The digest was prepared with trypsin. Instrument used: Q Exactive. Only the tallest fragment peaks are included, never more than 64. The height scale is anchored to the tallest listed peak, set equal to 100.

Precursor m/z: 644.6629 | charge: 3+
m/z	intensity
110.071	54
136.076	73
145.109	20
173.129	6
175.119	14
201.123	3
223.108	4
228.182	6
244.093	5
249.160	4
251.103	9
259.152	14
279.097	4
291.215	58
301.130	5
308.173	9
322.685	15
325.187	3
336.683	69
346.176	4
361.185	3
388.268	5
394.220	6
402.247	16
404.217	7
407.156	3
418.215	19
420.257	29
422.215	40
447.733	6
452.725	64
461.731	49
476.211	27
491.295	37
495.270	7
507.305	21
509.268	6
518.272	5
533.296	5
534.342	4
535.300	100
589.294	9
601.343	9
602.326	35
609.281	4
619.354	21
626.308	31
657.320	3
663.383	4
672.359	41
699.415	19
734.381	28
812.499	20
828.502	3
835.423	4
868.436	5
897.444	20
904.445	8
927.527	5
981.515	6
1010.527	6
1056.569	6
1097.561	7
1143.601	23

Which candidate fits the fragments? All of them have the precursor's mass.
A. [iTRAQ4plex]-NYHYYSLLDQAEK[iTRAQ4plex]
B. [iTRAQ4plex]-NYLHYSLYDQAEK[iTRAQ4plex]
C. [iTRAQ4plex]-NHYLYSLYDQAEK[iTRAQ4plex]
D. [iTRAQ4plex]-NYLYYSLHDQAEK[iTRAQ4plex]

Answer: B
Matched b and y ions per candidate: 8 for A, 18 for B, 16 for C and 9 for D.

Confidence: firm, 99%
Fragment annotation:
y1: 291.22
y2: 420.26
y3: 491.30
y4: 619.35
y5: 734.38
y6: 897.44
y7: 1010.53
y8: 1097.56
b1: 259.15
b2: 422.22
b3: 535.30
b4: 672.36
b4++: 336.68
b5: 835.42
b5++: 418.22
b6++: 461.73
b7++: 518.27
b9++: 657.32
y2-H2O: 402.25
y4-H2O: 601.34
y4-NH3: 602.33
b6-H2O: 904.45
b6-H2O++: 452.73
b7-H2O++: 509.27
a2: 394.22
a3: 507.31
internal SL-CO: 173.13
internal SL: 201.12
internal YS-CO: 223.11
internal DQ: 244.09
internal YS: 251.10
internal YD: 279.10
internal HY: 301.13
internal YDQ: 407.16
immonium H: 110.07
immonium Y: 136.08
intact tag: 145.11